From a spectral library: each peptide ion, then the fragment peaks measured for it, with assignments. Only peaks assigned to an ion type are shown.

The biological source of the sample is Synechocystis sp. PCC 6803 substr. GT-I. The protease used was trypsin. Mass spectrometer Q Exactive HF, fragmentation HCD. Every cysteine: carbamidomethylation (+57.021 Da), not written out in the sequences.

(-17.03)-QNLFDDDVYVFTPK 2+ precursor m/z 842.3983
120.081 885 immonium F
147.113 122 y_1
226.083 114 b_2
244.166 999 y_2
263.103 142 internal-FD
311.171 591 a_3
339.166 979 b_3
345.213 766 y_3
458.241 156 a_4
474.271 190 y_4-H2O
486.235 376 b_4
492.280 329 y_4
493.157 253 internal-FDDD
591.350 307 y_5
601.263 158 b_5
754.412 561 y_6
831.318 251 b_7
853.484 169 y_7
930.388 135 b_8
968.506 153 y_8
1083.537 408 y_9
1180.548 143 y_10-H2O
1198.564 765 y_10
1345.631 206 y_11
Assignment confidence: firm

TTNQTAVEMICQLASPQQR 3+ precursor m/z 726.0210
157.134 72 internal-LA-CO
175.108 39 a_2
175.119 93 y_1
185.129 86 internal-LA
203.103 40 b_2
226.119 79 internal-PQ
242.150 44 internal-QL
243.109 81 internal-NQ
264.648 76 y_4^2
289.097 246 internal-CQ
303.177 43 y_2
402.181 110 internal-ICQ
445.205 55 b_4
511.263 69 y_4-NH3
528.289 446 y_4
544.271 42 y_9^2
598.294 42 y_5-NH3
599.278 49 b_6-H2O
615.321 674 y_5
617.283 66 b_6
668.347 40 y_6-H2O
686.358 999 y_6
698.348 65 b_7-H2O
699.336 61 b_7-NH3
716.357 114 b_7
799.443 331 y_7
827.392 63 b_8-H2O
828.378 87 b_8-NH3
845.400 151 b_8
910.479 61 y_8-NH3
927.503 244 y_8
958.427 60 b_9-H2O
959.420 71 b_9-NH3
976.441 166 b_9
1070.505 66 y_9-NH3
1087.531 261 y_9
Assignment confidence: firm

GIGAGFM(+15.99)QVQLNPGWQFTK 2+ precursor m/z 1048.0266
147.113 51 y_1
159.092 32 immonium W
228.134 85 b_3
248.161 76 y_2
276.102 67 internal-M(+15.99)Q
395.229 142 y_3
423.170 35 internal-FM(+15.99)Q
469.220 57 internal-PGWQ
480.192 45 internal-GFM(+15.99)Q
485.250 49 b_6-H2O
505.278 46 y_4-H2O
506.260 53 y_4-NH3
523.288 192 y_4
586.298 40 b_7-CH4SO
616.286 46 internal-PGWQF
622.303 38 a_7
632.287 29 b_7-H2O
650.295 42 b_7
709.369 88 y_5
766.391 63 y_6
778.357 37 b_8
813.430 35 b_9-CH4SO
845.432 50 y_7-H2O
859.414 49 b_9-H2O
863.441 999 y_7
877.426 79 b_9
960.460 50 y_8-NH3
977.485 401 y_8
1005.486 43 b_10
1090.568 228 y_9
1118.570 41 b_11
1200.620 34 y_10-H2O
1201.602 170 y_10-NH3
1215.587 29 b_12-NH3
1218.627 309 y_10
1232.609 57 b_12
1317.697 185 y_11
1428.733 62 y_12-NH3
1445.757 131 y_12
1528.792 64 y_13-CH4SO
1592.790 75 y_13
Assignment confidence: firm